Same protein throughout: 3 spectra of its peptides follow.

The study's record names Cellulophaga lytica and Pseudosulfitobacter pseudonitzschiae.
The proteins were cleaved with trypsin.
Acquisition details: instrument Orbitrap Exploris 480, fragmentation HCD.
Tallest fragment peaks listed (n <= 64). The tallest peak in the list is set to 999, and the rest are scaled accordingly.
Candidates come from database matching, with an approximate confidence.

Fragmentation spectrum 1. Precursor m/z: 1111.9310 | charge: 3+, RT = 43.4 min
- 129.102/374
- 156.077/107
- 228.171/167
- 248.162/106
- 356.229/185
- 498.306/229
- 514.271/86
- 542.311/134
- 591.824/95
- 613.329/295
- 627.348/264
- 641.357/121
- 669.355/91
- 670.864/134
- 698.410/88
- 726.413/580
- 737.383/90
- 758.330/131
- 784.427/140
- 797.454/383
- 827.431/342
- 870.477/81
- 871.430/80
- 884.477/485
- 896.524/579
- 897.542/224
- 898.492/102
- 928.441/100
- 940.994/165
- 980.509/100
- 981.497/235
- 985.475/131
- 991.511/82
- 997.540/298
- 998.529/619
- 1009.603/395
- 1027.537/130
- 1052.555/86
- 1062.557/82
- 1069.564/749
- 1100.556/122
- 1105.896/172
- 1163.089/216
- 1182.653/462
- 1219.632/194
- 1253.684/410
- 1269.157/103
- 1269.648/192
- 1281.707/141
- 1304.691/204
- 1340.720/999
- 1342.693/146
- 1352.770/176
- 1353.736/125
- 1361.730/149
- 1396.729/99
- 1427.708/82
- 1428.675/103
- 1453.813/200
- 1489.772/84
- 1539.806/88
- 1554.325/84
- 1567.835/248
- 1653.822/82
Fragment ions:
m/z 129.102: y1-H2O
m/z 228.171: b2
m/z 248.162: y2
m/z 356.229: b3
m/z 498.306: y4
m/z 591.824: y11^2+
m/z 613.329: b6
m/z 627.348: y12^2+
m/z 641.357: b13^2+
m/z 670.864: y13^2+
m/z 726.413: b7
m/z 784.427: y15^2+
m/z 797.454: b8
m/z 827.431: b17^2+
m/z 884.477: y8
m/z 896.524: b9
m/z 898.492: y17^2+
m/z 940.994: b19^2+
m/z 980.509: y9-H2O
m/z 981.497: y9-NH3
m/z 991.511: y19^2+
m/z 997.540: b20^2+
m/z 998.529: y9
m/z 1009.603: b10
m/z 1052.555: y10-NH3
m/z 1062.557: y21^2+
m/z 1069.564: y10
m/z 1163.089: y23^2+
m/z 1182.653: y11
m/z 1219.632: y24^2+
m/z 1253.684: y12
m/z 1269.157: y25^2+
m/z 1269.648: y25^2+ 13C
m/z 1281.707: b13
m/z 1304.691: b27^2+
m/z 1340.720: y13
m/z 1352.770: b14
m/z 1396.729: y28^2+
m/z 1453.813: y14
m/z 1489.772: y30^2+
m/z 1567.835: y15
m/z 1653.822: b17
Match: VKQGEAIAVLSNAAGEDINISALANGTLDHLTK
Confidence: 0.99

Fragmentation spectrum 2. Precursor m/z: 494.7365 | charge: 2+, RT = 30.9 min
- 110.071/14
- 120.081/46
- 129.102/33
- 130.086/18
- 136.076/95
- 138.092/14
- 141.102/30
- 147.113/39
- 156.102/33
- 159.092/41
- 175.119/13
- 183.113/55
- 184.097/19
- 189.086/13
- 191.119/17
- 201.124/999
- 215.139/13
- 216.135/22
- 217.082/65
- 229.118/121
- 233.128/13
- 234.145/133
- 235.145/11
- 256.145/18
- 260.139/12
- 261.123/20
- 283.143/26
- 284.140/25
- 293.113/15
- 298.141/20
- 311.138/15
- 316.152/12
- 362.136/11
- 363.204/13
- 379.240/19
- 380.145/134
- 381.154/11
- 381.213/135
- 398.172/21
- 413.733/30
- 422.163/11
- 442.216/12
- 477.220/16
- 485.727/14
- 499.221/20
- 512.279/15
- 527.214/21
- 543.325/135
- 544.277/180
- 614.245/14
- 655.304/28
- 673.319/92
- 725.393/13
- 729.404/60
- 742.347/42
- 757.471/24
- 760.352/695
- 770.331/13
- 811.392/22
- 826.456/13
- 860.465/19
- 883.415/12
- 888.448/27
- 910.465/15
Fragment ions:
m/z 120.081: F immonium
m/z 129.102: y1-H2O
m/z 130.086: y1-NH3
m/z 136.076: Y immonium
m/z 147.113: y1
m/z 189.086: int. SE-CO
m/z 201.124: a2
m/z 216.135: y2-H2O
m/z 217.082: int. SE
m/z 229.118: b2
m/z 234.145: y2
m/z 283.143: int. YF-CO
m/z 293.113: int. EY
m/z 298.141: b3-H2O
m/z 311.138: int. YF
m/z 316.152: b3
m/z 362.136: int. SEY-H2O
m/z 363.204: y3-H2O
m/z 380.145: int. SEY
m/z 381.213: y3
m/z 398.172: int. YFS
m/z 485.727: p-H2O^2+
m/z 527.214: int. SEYF
m/z 544.277: y4
m/z 655.304: y5-H2O
m/z 673.319: y5
m/z 742.347: y6-H2O
m/z 760.352: y6
Match: DLSEYFSK
Confidence: 0.99

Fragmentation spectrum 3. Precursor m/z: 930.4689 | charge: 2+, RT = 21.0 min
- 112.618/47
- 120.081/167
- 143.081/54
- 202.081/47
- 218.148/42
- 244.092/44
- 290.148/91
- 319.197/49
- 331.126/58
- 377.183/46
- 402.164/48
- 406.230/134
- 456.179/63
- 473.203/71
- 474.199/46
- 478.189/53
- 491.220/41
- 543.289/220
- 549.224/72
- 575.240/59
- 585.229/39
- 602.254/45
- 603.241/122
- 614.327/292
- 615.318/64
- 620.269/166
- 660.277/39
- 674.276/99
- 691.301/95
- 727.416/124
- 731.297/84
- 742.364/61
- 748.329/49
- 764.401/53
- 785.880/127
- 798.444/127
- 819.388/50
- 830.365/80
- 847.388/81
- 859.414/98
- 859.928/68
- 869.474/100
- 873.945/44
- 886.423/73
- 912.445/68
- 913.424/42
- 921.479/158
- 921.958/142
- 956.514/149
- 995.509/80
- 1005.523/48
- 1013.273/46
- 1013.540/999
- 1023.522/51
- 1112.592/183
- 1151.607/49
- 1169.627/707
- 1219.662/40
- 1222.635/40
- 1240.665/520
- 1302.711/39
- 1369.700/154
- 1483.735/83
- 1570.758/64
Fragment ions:
m/z 120.081: F immonium
m/z 143.081: b2
m/z 202.081: int. SN
m/z 218.148: y2
m/z 244.092: int. NE
m/z 290.148: b3
m/z 319.197: y3
m/z 331.126: int. SNE
m/z 377.183: b4
m/z 406.230: y4
m/z 474.199: b5-NH3
m/z 478.189: int. FSNE
m/z 491.220: b5
m/z 543.289: y5
m/z 602.254: b6-H2O
m/z 603.241: b6-NH3
m/z 614.327: y6
m/z 620.269: b6
m/z 674.276: b7-NH3
m/z 691.301: b7
m/z 727.416: y7
m/z 731.297: b8-NH3
m/z 748.329: b8
m/z 785.880: y17^2+
m/z 798.444: y8
m/z 830.365: b9-NH3
m/z 847.388: b9
m/z 859.414: y18^2+
m/z 869.474: y9
m/z 886.423: b10-H2O
m/z 921.479: p-H2O^2+
m/z 921.958: p-NH3^2+
m/z 956.514: y10
m/z 995.509: y11-H2O
m/z 1013.540: y11
m/z 1112.592: y12
m/z 1151.607: y13-H2O
m/z 1169.627: y13
m/z 1222.635: y14-H2O
m/z 1240.665: y14
m/z 1369.700: y15
m/z 1483.735: y16
m/z 1570.758: y17
Match: AAFSNEAGVGSAAIAHSTAK
Confidence: 0.99

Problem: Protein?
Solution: Amino acid carrier protein (Celly_0537, F0RA43, Cellulophaga lytica).

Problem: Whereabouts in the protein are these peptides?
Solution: VKQGEAIAVLSNAAGEDINISALANGTLDHLTK (165-197), AAFSNEAGVGSAAIAHSTAK (502-521), DLSEYFSK (668-675).

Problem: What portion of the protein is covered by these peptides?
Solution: Sequence coverage is 9% (61 of 690 residues).